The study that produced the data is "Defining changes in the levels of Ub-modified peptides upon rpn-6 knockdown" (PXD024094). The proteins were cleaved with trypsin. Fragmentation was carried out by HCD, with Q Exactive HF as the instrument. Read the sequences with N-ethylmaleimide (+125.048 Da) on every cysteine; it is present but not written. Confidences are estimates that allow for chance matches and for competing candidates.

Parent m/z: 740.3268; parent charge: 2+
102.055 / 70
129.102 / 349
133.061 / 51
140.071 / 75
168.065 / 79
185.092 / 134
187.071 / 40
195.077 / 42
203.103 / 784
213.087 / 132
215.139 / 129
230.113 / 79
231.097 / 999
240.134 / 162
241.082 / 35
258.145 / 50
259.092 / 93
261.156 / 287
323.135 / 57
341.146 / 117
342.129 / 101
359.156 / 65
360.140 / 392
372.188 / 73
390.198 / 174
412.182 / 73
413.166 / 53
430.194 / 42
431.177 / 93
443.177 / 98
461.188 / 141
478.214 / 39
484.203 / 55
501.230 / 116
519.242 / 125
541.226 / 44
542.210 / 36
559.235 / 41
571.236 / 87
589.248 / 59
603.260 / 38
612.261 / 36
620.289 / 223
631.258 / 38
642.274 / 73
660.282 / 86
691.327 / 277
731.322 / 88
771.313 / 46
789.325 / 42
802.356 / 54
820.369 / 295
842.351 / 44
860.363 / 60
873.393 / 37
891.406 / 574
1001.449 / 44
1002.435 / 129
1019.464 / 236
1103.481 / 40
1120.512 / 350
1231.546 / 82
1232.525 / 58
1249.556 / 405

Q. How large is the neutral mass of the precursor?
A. The neutral mass is 1478.639 Da, from (m/z − 1.00728) × 2.

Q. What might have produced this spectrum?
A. {"TEETQAEATEEKN": 0.99}

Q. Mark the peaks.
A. imm. E 102.06; y1 133.06; a2 203.10; b2-H2O 213.09; int. TQ 230.11; b2 231.10; int. EK-H2O 240.13; int. EE-H2O 241.08; int. EK 258.15; int. EE 259.09; y2 261.16; int. ETQ-H2O 341.15; b3-H2O 342.13; int. ETQ 359.16; b3 360.14; y3-H2O 372.19; y3 390.20; int. ETQA 430.19; int. EATE 431.18; b4-H2O 443.18; b4 461.19; y4-H2O 501.23; y4 519.24; b5-H2O 571.24; b5 589.25; y5-NH3 603.26; y5 620.29; b6-H2O 642.27; b6 660.28; y6 691.33; precursor-H2O++ 731.32; b7-H2O 771.31; b7 789.33; y7-H2O 802.36; y7 820.37; b8-H2O 842.35; b8 860.36; y8-H2O 873.39; y8 891.41; y9-H2O 1001.45; y9-NH3 1002.44; y9 1019.46; y10-NH3 1103.48; y10 1120.51; y11-H2O 1231.55; y11-NH3 1232.53; y11 1249.56

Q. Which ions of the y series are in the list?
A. y1, y2, y3, y4, y5, y6, y7, y8, y9, y10 and y11.

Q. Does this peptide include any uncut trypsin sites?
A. 1 altogether: after K12.

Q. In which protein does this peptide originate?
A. Uncharacterized protein T28D9.1 (T28D9.1, Q10020), residues 46 to 58.

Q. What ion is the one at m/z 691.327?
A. mz=691.327; ion=y6; description=the last 6 residues (ATEEKN), charge 1+